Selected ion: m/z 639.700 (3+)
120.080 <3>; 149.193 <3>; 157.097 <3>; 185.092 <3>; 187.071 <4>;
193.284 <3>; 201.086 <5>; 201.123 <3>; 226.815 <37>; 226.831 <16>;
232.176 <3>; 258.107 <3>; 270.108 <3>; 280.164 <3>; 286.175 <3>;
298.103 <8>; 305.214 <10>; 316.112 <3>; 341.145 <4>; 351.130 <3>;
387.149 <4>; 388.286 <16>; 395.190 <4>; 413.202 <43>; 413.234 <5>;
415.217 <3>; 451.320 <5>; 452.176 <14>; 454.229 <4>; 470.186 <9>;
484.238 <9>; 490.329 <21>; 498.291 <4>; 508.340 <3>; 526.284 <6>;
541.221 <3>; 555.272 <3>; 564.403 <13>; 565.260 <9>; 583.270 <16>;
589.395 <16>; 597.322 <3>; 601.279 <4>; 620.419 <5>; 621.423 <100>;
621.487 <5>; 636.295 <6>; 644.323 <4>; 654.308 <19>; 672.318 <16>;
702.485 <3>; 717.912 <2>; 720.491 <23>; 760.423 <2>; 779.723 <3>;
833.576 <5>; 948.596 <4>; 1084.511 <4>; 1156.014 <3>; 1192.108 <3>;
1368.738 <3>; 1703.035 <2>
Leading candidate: EGEATLAPSLDLVGK(tmtpro)I
Certainty: 0.99
Runners-up: none found
Mods: a TMTpro tag on K15; Molecular formula: C79[13C]7H146N18[15N]2O28; Monoisotopic mass: 1916.0791 Da; Share of listed intensity explained: 65%; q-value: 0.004; Precursor neutral mass: 1916.078 Da
Matched peaks:
564.403 → y2 +K(tmtpro)I
621.423 → y3 +G
720.491 → y4 +V
833.576 → y5 +L
948.596 → y6 +D
187.071 → b2 +EG
316.112 → b3 +E
387.149 → b4 +A
601.279 → b6 +TL
672.318 → b7 +A
1084.511 → b11
702.485 → y4-H2O
298.103 → b3-H2O
470.186 → b5-H2O
583.270 → b6-H2O
654.308 → b7-H2O
644.323 → a7
157.097 → int(VG)
185.092 → int(PS)
201.086 → int(EA)
201.123 → int(SL)
258.107 → int(GEA)
286.175 → int(ATL)
413.202 → int(PSLD)
415.217 → int(EATL)
490.329 → int(GK(tmtpro))
526.284 → int(PSLDL)
589.395 → int(VGK(tmtpro))
305.214 → whole tag

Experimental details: Proteins were cut into peptides with trypsin. MS/MS acquired on Orbitrap Fusion Lumos.